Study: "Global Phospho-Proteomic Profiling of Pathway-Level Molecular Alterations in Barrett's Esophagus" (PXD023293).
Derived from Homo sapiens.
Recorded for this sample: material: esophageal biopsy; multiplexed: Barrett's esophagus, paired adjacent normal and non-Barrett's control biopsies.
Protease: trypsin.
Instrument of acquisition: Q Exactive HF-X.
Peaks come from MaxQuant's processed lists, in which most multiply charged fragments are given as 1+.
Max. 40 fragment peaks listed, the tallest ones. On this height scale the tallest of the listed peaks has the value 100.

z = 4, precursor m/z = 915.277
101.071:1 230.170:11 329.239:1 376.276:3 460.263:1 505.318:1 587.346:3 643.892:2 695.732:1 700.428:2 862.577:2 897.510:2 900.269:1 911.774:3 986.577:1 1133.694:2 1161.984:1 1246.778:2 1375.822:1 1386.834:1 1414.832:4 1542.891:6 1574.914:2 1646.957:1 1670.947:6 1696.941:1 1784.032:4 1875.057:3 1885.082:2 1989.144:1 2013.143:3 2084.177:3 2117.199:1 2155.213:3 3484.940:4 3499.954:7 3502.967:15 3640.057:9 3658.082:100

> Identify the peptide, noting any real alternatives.
[TMT6plex]-TELENK[TMT6plex]LQQQLTQAAQELAAEK[TMT6plex]EK[TMT6plex]
Confidence: 99%

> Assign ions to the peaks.
- imm Q, 101.07
- intact tag, 230.17
- y1, 376.28
- b2, 460.26
- y2, 505.32
- b6^2, 587.35
- b7^2, 643.89
- y3, 862.58
- y6, 1133.69
- y7, 1246.78
- y8, 1375.82
- a8, 1386.83
- b8, 1414.83
- b9, 1542.89
- y10, 1574.91
- b10, 1670.95
- b11, 1784.03
- y13, 1875.06
- b12, 1885.08
- b13, 2013.14
- b14, 2084.18
- b15, 2155.21
- precursor, 3658.08

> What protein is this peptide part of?
Early endosome antigen 1 (EEA1, Q15075), residues 990 to 1013.

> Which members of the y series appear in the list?
y1, y2, y3, y6, y7, y8, y10 and y13.

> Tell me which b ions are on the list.
b2, b6, b7, b8, b9, b10, b11, b12, b13, b14 and b15.

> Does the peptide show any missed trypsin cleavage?
missed=2; after K6 and K22.